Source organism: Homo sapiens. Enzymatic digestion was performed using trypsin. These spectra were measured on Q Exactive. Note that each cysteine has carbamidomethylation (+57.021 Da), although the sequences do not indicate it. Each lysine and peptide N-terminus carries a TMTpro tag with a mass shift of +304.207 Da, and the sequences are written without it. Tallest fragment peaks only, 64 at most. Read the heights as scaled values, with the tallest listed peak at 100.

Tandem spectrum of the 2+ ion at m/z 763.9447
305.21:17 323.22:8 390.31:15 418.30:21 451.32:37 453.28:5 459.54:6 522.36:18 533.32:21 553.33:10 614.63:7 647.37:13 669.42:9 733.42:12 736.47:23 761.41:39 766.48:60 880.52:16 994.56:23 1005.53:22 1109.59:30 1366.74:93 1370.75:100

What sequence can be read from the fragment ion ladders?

The precursor sits at m/z 763.9447 with charge 2+, so the neutral mass is 1525.875 Da.

y ladder from the C-terminus, baseline water + proton = 19.018:
y1 451.32: +432.30 = K(+304.21)
y2 522.36: +71.04 = A
y3 669.42: +147.06 = F
y4 766.48: +97.06 = P
y5 880.52: +114.04 = N
y6 994.56: +114.04 = N
y7 1109.59: +115.03 = D
The last y ion falls 417.29 short of MH+, which corresponds to L/I with the terminal +304.21

b ladder (N-terminus first), start = proton (1.007):
b1 418.30: +417.29 = L/I with the terminal +304.21
b2 533.32: +115.02 = D
b3 647.37: +114.05 = N
b4 761.41: +114.04 = N
b6 1005.53: +244.12 = maybe F + P, or L/I + M; order not shown
How far from the last b ion to MH+ minus water? 503.34 = maybe A + K(+304.21); order not shown

The sequence assigned to this spectrum is IDNNPFAK, and its computed mass is 1525.875 Da. These steps cannot tell L from I.

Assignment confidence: confident
Labelled peaks: {"390.31": "a1", "418.30": "b1", "451.32": "y1", "522.36": "y2", "533.32": "b2", "647.37": "b3", "669.42": "y3", "733.42": "a4", "761.41": "b4", "766.48": "y4", "880.52": "y5", "994.56": "y6", "1005.53": "b6", "1109.59": "y7"}